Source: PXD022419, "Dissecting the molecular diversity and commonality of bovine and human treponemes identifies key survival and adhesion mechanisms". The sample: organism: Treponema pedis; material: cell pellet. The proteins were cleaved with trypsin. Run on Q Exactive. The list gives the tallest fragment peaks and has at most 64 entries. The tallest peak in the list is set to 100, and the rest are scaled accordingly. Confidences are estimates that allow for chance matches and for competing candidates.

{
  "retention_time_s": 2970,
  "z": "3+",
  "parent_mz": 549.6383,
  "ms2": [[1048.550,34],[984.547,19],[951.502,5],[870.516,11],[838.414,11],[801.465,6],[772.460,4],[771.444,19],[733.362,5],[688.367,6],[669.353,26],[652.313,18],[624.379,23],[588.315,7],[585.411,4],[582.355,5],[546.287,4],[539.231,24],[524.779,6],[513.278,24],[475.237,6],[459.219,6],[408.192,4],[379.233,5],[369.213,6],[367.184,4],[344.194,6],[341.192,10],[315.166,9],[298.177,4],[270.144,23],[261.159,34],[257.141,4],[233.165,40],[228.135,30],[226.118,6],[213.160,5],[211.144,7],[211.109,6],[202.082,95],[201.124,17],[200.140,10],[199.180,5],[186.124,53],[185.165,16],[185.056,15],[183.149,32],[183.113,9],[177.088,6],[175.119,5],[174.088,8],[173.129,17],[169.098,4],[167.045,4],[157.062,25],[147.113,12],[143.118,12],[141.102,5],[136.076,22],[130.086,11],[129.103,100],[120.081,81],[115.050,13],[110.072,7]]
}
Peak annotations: [(147.113, "y1"), (261.159, "y2"), (408.192, "y3"), (539.231, "y4"), (652.313, "y5"), (838.414, "y7"), (951.502, "y8"), (1048.550, "y9"), (524.779, "y9++"), (202.082, "b2"), (315.166, "b3"), (129.103, "y1-H2O"), (130.086, "y1-NH3"), (344.194, "y3-CH4SO"), (475.237, "y4-CH4SO"), (588.315, "y5-CH4SO"), (185.056, "b2-NH3"), (174.088, "a2"), (298.177, "PLS internal")]
Candidates:
1. SNIVGKPLSVLMM(ox)NK (95%)
2. SNIVGKPLSVLM(ox)MNK (5%)
Precursor error: +2.1 ppm
Bonds covered: 10 of 14
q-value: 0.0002
Order not shown by the fragments: S1-N2, V4-K6, S9-V10